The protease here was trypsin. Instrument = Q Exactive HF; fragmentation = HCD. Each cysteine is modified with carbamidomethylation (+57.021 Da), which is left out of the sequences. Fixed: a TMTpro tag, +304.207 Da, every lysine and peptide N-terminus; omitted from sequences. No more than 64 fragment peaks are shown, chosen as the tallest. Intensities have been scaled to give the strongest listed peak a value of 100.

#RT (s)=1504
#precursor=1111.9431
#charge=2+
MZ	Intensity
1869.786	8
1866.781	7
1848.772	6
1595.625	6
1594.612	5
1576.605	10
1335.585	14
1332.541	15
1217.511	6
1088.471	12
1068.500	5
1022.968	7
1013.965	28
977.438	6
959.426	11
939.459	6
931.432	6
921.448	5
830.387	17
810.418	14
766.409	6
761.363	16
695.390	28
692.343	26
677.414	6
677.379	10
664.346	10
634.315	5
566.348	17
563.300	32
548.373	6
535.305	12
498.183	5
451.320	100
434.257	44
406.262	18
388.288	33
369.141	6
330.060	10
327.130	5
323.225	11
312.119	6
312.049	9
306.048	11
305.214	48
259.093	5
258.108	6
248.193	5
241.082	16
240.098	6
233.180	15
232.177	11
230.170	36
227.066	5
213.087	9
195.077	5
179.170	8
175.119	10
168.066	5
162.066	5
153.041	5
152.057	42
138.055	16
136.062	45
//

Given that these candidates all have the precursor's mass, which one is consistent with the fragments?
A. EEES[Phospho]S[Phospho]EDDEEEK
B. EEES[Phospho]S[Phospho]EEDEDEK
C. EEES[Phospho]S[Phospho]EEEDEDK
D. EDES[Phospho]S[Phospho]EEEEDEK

EEES[Phospho]S[Phospho]EEEDEDK, choice C. Matched b and y ions by option: 5 for A, 7 for B, 9 for C and 3 for D.

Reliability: 99%
Annotated peaks:
* 305.214 = whole tag
* 406.262 = a1
* 434.257 = b1
* 451.320 = y1
* 535.305 = a2
* 563.300 = b2
* 566.348 = y2
* 664.346 = a3
* 677.379 = y3-H2O
* 692.343 = b3
* 695.390 = y3
* 761.363 = b4-H3PO4
* 810.418 = y4
* 921.448 = y5-H2O
* 939.459 = y5
* 1068.500 = y6